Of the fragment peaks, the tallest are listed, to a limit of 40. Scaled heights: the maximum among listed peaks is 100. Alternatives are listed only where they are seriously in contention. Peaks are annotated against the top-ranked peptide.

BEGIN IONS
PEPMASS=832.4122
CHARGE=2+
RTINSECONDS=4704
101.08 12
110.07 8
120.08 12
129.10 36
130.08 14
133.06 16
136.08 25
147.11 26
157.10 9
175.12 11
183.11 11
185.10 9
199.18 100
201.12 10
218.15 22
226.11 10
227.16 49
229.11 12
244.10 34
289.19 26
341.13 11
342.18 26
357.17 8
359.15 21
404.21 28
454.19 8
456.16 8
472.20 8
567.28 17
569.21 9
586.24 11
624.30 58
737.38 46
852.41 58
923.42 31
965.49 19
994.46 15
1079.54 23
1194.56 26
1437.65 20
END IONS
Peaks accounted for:
a2 199.18
y8 852.41
y6 624.30
y7 737.38
y4 404.21
y3 289.19
y1 147.11
y11 1194.56
Y immonium 136.08
y10 1079.54
y2 218.15
y13 1437.65
y9 965.49
y5 567.28
internal LDQ 357.17
Sequence: LLDQDNLDLGYDAAK (0.99)
Monoisotopic mass: 1662.8101 Da; Observed mass: 1662.810 Da; Order taken from the database: D3-Q4

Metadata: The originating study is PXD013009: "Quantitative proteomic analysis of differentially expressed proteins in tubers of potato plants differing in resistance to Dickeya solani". The sample was taken from Solanum tuberosum. Protease: trypsin. Data were collected on Q Exactive.